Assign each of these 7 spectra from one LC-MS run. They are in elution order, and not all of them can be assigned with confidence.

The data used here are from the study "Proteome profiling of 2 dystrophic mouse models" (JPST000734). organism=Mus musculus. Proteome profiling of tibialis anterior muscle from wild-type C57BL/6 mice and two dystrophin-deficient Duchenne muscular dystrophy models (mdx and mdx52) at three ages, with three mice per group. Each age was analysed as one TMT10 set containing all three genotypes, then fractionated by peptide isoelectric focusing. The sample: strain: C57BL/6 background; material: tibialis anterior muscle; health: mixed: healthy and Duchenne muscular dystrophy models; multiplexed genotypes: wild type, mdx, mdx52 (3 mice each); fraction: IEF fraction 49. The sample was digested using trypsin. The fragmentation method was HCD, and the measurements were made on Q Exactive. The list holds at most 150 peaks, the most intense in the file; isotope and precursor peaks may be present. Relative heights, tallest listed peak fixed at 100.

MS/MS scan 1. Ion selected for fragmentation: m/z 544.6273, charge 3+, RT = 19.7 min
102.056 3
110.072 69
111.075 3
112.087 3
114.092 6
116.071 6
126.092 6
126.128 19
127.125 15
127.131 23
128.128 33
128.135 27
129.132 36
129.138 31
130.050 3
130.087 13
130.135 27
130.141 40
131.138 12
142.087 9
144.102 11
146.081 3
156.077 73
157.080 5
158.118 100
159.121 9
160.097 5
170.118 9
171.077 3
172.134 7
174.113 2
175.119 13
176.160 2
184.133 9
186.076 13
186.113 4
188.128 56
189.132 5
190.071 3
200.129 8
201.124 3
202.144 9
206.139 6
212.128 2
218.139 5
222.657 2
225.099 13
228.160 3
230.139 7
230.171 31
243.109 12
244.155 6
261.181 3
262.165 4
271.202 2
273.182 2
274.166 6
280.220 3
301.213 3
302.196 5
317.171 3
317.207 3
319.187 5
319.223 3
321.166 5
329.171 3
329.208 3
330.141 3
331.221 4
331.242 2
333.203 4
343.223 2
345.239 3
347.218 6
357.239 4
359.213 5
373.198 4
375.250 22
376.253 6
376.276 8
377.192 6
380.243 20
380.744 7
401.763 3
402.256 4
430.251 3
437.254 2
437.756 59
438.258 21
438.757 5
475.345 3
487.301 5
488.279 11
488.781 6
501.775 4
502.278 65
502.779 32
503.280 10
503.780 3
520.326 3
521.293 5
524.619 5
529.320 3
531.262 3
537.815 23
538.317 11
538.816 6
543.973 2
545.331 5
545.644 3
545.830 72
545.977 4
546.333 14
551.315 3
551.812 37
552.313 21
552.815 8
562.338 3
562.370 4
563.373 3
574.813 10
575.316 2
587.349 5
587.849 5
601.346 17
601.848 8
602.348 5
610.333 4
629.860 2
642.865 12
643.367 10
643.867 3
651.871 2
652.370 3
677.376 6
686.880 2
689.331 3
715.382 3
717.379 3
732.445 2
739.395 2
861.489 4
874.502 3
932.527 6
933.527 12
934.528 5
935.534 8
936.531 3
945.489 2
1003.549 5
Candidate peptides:
1. [TMT6plex]-K[TMT6plex]GDDEVVTSSH - 99%
Theoretical neutral mass: 1630.8568 Da
Stretches of unproven order: K1-D3
What each peak is:
Imm-E	102.056
Imm-H	110.072
Imm-H+i	111.075
reporter	126.128
reporter	127.125
reporter	127.131
reporter	128.128
reporter	128.135
reporter	129.132
reporter	129.138
reporter	130.135
reporter	130.141
reporter	131.138
y1	156.077
y1+i	157.080
y2-H2O	225.099
intact tag	230.171
y2	243.109
y3	330.141
b3²⁺	380.243
b3²⁺+i	380.744
b4²⁺	437.756
b4²⁺+i	438.258
b4²⁺+2i	438.757
b5²⁺	502.278
b5²⁺+i	502.779
b5²⁺+2i	503.280
b5²⁺+3i	503.780
b6²⁺	551.812
b6²⁺+i	552.313
b6²⁺+2i	552.815
b7²⁺	601.346
b7²⁺+i	601.848
b7²⁺+2i	602.348
b8-H2O²⁺	642.865
b8-H2O²⁺+i	643.367
b8-H2O²⁺+2i	643.867
b8²⁺	651.871
b8²⁺+i	652.370
b4	874.502
b5	1003.549

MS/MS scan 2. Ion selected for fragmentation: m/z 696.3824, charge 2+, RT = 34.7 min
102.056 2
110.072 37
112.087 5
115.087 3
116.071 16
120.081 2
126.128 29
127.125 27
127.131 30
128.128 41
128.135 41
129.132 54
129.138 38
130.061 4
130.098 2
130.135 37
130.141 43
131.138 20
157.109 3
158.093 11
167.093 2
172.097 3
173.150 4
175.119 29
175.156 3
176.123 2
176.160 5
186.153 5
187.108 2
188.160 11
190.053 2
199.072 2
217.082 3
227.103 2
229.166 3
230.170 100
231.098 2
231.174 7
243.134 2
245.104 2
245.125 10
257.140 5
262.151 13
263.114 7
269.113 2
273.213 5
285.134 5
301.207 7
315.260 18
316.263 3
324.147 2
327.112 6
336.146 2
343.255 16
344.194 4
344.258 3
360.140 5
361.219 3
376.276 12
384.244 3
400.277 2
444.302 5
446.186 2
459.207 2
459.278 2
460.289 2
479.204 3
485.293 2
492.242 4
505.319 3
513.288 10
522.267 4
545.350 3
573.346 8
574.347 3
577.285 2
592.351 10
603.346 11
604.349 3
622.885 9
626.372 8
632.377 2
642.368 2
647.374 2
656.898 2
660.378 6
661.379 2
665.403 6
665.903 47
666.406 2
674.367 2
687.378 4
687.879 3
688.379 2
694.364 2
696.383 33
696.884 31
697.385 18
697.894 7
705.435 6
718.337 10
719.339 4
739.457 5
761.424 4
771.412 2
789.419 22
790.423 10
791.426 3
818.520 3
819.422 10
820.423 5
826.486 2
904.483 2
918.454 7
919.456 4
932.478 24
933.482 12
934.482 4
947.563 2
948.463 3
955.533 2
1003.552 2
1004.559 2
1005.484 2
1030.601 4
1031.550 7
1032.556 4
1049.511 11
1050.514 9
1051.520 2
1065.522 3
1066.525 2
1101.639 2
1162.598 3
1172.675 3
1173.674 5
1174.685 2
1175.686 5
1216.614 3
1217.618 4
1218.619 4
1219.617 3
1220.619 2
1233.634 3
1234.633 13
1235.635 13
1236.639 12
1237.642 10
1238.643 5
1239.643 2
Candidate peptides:
1. [TMT6plex]-ITESEE[Methyl]VVSR - 90%
Theoretical neutral mass: 1390.7507 Da
Stretches of unproven order: none
What each peak is:
Imm-E	102.056
Imm-R-NH3	112.087
reporter	126.128
reporter	127.125
reporter	127.131
reporter	128.128
reporter	128.135
reporter	129.132
reporter	129.138
reporter	130.135
reporter	130.141
reporter	131.138
y1-H2O	157.109
y1-NH3	158.093
y1	175.119
y1+i	176.123
intact tag	230.170
intact tag+i	231.174
y2-NH3	245.125
y2	262.151
a1	315.260
a1+i	316.263
b1	343.255
y3-NH3	344.194
b1+i	344.258
int SEE[Methyl]	360.140
y3	361.219
b2	444.302
int SEE[Methyl]V	459.207
y4	460.289
a3	545.350
b3	573.346
b3+i	574.347
y5	603.346
y5+i	604.349
b4-H2O	642.368
b4	660.378
b4+i	661.379
parent-H2O²⁺	687.378
parent-H2O²⁺+i	687.879
parent-H2O²⁺+2i	688.379
parent²⁺	696.383
parent²⁺+i	696.884
parent²⁺+2i	697.385
a5	761.424
b5-H2O	771.412
b5	789.419
b5+i	790.423
b5+2i	791.426
y7	819.422
y7+i	820.423
a6	904.483
b6	932.478
b6+i	933.482
b6+2i	934.482
y8	948.463
a7	1003.552
a7+i	1004.559
b7	1031.550
b7+i	1032.556
y9	1049.511
y9+i	1050.514
y9+2i	1051.520

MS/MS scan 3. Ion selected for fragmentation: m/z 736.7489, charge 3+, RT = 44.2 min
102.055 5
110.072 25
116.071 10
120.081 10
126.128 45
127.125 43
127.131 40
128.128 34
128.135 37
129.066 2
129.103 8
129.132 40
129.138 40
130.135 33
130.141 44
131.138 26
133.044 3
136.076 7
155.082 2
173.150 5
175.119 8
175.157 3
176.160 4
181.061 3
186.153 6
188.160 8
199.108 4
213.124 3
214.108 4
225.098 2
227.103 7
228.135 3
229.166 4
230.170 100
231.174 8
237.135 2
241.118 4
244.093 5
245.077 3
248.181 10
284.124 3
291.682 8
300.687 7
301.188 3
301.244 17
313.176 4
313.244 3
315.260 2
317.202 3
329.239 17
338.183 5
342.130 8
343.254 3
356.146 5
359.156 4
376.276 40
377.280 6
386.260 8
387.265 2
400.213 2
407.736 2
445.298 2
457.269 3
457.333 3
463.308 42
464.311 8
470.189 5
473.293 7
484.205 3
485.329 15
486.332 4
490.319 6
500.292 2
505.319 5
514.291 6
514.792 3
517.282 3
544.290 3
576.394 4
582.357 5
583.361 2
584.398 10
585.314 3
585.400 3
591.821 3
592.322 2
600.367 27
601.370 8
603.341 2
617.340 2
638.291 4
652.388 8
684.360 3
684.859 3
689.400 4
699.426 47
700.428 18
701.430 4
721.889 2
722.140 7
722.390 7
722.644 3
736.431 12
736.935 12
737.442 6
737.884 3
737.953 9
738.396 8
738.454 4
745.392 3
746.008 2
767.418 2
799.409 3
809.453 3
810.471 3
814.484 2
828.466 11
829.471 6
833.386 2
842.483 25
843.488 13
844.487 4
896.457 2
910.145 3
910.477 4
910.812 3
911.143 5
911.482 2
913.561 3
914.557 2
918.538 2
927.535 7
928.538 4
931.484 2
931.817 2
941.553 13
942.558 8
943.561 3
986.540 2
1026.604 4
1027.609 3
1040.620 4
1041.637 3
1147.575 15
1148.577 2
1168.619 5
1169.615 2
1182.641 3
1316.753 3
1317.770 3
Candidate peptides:
1. [TMT6plex]-VGVVDE[Methyl]VVPEDQVHSK[TMT6plex] - 60%
2. [TMT6plex]-VGVVD[Methyl]EVVPEDQVHSK[TMT6plex] - 20%
Too few site-determining ions to place the modification firmly.
What each peak is (first sequence):
Imm-E	102.055
Imm-H	110.072
reporter	126.128
reporter	127.125
reporter	127.131
reporter	128.128
reporter	128.135
reporter	129.132
reporter	129.138
reporter	130.135
reporter	130.141
reporter	131.138
int PE-CO	199.108
int HS	225.098
int PE	227.103
int QV	228.135
intact tag	230.170
intact tag+i	231.174
int VH	237.135
int DQ	244.093
int ED	245.077
y3-H2O²⁺	291.682
y3²⁺	300.687
y3²⁺+i	301.188
a1	301.244
b1	329.239
int PED	342.130
y1	376.276
y1+i	377.280
b2	386.260
b2+i	387.265
y2-H2O	445.298
a3	457.333
y2	463.308
y2+i	464.311
int PEDQ	470.189
b3	485.329
b3+i	486.332
y3-H2O	582.357
y3-H2O+i	583.361
b4	584.398
b4+i	585.400
y3	600.367
y3+i	601.370
b5	699.426
b5+i	700.428
b5+2i	701.430
y5-NH3	810.471
a6	814.484
b6	842.483
b6+i	843.488
b6+2i	844.487
a7	913.561
a7+i	914.557
b7	941.553
b7+i	942.558
b7+2i	943.561
b8	1040.620
y8	1168.619
y8+i	1169.615

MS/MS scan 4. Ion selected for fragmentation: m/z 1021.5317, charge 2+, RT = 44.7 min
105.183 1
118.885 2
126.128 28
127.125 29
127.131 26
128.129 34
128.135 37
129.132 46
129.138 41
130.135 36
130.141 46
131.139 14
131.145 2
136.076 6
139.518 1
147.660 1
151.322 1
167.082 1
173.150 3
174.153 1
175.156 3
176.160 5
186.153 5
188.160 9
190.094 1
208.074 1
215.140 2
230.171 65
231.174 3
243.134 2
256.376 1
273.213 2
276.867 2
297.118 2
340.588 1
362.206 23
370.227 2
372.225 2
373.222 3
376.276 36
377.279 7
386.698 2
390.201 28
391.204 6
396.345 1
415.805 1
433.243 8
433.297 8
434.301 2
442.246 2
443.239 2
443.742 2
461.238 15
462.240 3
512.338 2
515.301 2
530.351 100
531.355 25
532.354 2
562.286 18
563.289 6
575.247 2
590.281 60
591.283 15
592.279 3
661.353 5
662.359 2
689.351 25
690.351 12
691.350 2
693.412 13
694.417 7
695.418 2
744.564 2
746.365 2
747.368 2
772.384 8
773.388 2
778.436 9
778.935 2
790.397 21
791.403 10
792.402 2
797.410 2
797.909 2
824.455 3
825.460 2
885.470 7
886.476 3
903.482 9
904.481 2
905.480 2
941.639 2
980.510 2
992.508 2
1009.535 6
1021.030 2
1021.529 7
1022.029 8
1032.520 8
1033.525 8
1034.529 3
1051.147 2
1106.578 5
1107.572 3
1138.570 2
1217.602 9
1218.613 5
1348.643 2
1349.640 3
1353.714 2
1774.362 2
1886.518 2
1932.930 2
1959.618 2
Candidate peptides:
1. [TMT6plex]-C[Carbamidomethyl]AEVTLEGQMYPGK[TMT6plex] at M+1 - 99%
Theoretical neutral mass: 2040.0426 Da
Stretches of unproven order: G8-Q9
What each peak is:
reporter	126.128
reporter	127.125
reporter	127.131
reporter	128.129
reporter	128.135
reporter	129.132
reporter	129.138
reporter	130.135
reporter	130.141
reporter	131.139
reporter	131.145
Imm-Y	136.076
int TL	215.140
intact tag	230.171
intact tag+i	231.174
int LE	243.134
a1	362.206
y1	376.276
y1+i	377.279
b1	390.201
b1+i	391.204
a2	433.243
y2	433.297
y2+i	434.301
b2	461.238
b2+i	462.240
y3-H2O	512.338
y3	530.351
y3+i	531.355
y3+2i	532.354
a3	562.286
a3+i	563.289
b3	590.281
b3+i	591.283
a4	661.353
a4+i	662.359
b4	689.351
b4+i	690.351
b4+2i	691.350
y4	693.412
y4+i	694.417
y4+2i	695.418
b5-H2O	772.384
b5-H2O+i	773.388
b5	790.397
b5+i	791.403
b5+2i	792.402
y5	824.455
y5+i	825.460
b6-H2O	885.470
b6-H2O+i	886.476
b6	903.482
b6+i	904.481
b6+2i	905.480
y7-NH3	992.508
y7	1009.535
parent²⁺	1021.030
parent²⁺+i	1021.529
parent²⁺+2i	1022.029
b7	1032.520
b7+i	1033.525
b7+2i	1034.529
y8	1138.570
b9	1217.602
b9+i	1218.613
b10	1348.643
b10+i	1349.640

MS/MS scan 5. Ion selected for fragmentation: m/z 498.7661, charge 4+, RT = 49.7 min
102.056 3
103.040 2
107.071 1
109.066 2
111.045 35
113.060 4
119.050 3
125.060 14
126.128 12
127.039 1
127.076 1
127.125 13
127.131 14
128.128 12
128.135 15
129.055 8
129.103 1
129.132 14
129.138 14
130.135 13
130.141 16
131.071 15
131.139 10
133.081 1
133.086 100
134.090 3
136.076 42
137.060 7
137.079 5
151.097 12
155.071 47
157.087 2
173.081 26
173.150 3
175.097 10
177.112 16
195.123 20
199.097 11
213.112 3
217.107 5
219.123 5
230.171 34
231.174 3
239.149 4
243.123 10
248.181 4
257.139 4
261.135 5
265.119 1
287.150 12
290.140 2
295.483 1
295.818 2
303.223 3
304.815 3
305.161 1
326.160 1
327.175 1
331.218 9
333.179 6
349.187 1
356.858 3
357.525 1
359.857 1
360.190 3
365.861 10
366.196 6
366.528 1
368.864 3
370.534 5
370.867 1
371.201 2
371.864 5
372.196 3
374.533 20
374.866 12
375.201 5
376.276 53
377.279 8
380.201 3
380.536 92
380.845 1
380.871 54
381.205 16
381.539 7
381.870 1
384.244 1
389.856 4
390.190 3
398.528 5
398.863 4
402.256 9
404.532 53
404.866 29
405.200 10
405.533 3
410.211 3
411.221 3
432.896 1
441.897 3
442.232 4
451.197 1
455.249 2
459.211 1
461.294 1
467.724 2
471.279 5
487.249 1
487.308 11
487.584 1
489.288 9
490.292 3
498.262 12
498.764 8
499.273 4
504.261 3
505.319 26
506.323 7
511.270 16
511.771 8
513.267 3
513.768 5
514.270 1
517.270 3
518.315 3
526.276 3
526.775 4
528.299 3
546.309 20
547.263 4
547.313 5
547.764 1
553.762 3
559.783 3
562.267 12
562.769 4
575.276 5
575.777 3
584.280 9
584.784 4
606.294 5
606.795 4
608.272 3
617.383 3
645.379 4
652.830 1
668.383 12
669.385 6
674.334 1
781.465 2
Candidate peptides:
1. [TMT6plex]-TASGVTQLADIYEK[TMT6plex] plus a calcium ion in place of two protons (+37.947 Da), site not determined - 90%
What each peak is:
Imm-E	102.056
reporter	126.128
reporter	127.125
reporter	127.131
reporter	128.128
reporter	128.135
reporter	129.132
reporter	129.138
reporter	130.135
reporter	130.141
reporter	131.139
Imm-Y	136.076
Imm-Y+i	137.079
intact tag	230.171
intact tag+i	231.174
a1	303.223
b1	331.218
y1	376.276
y1+i	377.279
b2-H2O	384.244
b2	402.256
y5-NH3²⁺	459.211
a3	461.294
y5²⁺	467.724
b3-H2O	471.279
y2-H2O	487.308
b3	489.288
b3+i	490.292
parent⁴⁺	498.764
y2	505.319
y2+i	506.323
a4	518.315
b4-H2O	528.299
b4	546.309
b4+i	547.313
y7²⁺	559.783
a5	617.383
b5	645.379
y3	668.383
y3+i	669.385
y9²⁺	674.334
y4	781.465

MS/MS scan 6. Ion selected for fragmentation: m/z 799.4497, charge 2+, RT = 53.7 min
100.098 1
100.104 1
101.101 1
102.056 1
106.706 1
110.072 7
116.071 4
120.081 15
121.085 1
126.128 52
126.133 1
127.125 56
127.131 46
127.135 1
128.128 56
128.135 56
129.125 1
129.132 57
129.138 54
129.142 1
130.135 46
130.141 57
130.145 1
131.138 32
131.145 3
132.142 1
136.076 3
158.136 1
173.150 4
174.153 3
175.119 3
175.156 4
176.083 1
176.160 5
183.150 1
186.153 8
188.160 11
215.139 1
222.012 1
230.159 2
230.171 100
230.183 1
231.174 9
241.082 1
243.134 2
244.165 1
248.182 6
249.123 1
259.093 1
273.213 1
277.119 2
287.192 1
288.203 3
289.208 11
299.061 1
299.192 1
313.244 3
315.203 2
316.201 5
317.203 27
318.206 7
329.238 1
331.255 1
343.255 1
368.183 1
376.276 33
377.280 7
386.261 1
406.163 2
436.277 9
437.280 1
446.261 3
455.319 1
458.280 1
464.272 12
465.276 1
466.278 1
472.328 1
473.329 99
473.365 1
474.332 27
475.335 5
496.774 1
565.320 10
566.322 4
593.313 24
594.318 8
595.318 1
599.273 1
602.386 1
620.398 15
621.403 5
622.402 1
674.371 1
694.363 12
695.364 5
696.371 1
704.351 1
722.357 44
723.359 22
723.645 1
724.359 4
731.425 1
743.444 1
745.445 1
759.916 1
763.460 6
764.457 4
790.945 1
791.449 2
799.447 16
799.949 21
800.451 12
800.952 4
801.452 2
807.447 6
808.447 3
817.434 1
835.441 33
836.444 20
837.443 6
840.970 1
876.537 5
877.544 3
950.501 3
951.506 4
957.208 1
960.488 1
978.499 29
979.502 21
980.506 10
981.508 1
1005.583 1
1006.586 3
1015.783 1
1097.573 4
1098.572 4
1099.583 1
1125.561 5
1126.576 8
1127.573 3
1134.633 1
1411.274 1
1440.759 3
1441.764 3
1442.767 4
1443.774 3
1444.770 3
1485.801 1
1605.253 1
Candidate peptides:
1. [TMT6plex]-SFEELE[Methyl]FPK[TMT6plex] - 90%
Theoretical neutral mass: 1596.8805 Da
Stretches of unproven order: none
What each peak is:
Imm-E	102.056
Imm-F	120.081
Imm-F+i	121.085
reporter	126.128
reporter	126.133
reporter	127.125
reporter	127.131
reporter	127.135
reporter	128.128
reporter	128.135
reporter	129.125
reporter	129.132
reporter	129.138
reporter	129.142
reporter	130.135
reporter	130.141
reporter	130.145
reporter	131.138
reporter	131.145
reporter+i	132.142
int EL-CO	215.139
intact tag	230.171
intact tag+i	231.174
int EE-H2O	241.082
int EL	243.134
int FE-CO	249.123
int EE	259.093
int FE	277.119
a1	289.208
b1	317.203
b1+i	318.206
y1	376.276
y1+i	377.280
int FEE	406.163
a2	436.277
a2+i	437.280
b2-H2O	446.261
y2-H2O	455.319
b2	464.272
b2+i	465.276
y2	473.329
y2+i	474.332
y2+2i	475.335
a3	565.320
a3+i	566.322
b3	593.313
b3+i	594.318
b3+2i	595.318
y3-H2O	602.386
y3	620.398
y3+i	621.403
y3+2i	622.402
a4	694.363
a4+i	695.364
a4+2i	696.371
b4-H2O	704.351
b4	722.357
b4+i	723.359
b4+2i	724.359
y4-H2O	745.445
y4	763.460
y4+i	764.457
parent²⁺	799.447
parent²⁺+i	799.949
parent²⁺+2i	800.451
parent²⁺+3i	800.952
a5	807.447
a5+i	808.447
b5-H2O	817.434
b5	835.441
b5+i	836.444
b5+2i	837.443
y5	876.537
y5+i	877.544
a6	950.501
a6+i	951.506
b6-H2O	960.488
b6	978.499
b6+i	979.502
b6+2i	980.506
b6+3i	981.508
y6	1005.583
a7	1097.573
a7+i	1098.572
a7+2i	1099.583
b7	1125.561
y7	1134.633

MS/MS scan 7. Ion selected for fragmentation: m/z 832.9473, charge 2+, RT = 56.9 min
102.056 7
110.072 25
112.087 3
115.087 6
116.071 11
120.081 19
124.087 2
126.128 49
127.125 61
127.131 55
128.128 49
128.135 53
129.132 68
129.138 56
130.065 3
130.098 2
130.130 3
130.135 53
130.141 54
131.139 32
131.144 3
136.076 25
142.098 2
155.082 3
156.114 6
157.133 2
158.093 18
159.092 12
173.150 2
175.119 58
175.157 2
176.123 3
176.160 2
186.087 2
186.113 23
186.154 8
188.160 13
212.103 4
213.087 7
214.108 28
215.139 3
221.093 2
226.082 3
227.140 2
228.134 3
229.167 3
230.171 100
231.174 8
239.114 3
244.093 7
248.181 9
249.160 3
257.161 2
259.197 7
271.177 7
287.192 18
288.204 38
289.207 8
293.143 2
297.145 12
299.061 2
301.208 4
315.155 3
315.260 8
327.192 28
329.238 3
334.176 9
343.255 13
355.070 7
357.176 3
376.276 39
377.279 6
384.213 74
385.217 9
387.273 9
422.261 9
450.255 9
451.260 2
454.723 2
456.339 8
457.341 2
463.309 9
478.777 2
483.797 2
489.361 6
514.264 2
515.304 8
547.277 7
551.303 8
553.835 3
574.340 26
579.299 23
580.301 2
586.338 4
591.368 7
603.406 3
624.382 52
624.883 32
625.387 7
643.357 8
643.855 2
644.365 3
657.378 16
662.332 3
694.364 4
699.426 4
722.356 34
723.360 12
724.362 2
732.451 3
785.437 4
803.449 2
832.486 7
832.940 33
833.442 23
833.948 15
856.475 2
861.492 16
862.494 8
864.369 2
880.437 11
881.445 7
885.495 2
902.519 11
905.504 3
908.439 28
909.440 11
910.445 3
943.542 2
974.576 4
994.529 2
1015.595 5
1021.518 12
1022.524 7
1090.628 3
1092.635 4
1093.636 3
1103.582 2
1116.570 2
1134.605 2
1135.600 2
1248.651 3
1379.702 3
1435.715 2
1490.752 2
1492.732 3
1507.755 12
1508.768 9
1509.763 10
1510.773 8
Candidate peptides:
1. [TMT6plex]-GYEE[Methyl]WLLNEIR - 90%
Theoretical neutral mass: 1663.8773 Da
Stretches of unproven order: none
What each peak is:
Imm-E	102.056
Imm-R-NH3	112.087
reporter	126.128
reporter	127.125
reporter	127.131
reporter	128.128
reporter	128.135
reporter	129.132
reporter	129.138
reporter	130.130
reporter	130.135
reporter	130.141
reporter	131.139
reporter	131.144
Imm-Y	136.076
y1-NH3	158.093
Imm-W	159.092
y1	175.119
y1+i	176.123
intact tag	230.171
intact tag+i	231.174
a1	259.197
y2-NH3	271.177
b1	287.192
y2	288.204
y2+i	289.207
int LNE	357.176
a2	422.261
b2	450.255
b2+i	451.260
y4-NH3	514.264
a3	551.303
b3	579.299
b3+i	580.301
a4	694.364
b4	722.356
b4+i	723.360
b4+2i	724.362
a5	880.437
a5+i	881.445
b5	908.439
b5+i	909.440
b5+2i	910.445
y7	943.542
b6	1021.518
b6+i	1022.524
b7	1134.605
b7+i	1135.600
b8	1248.651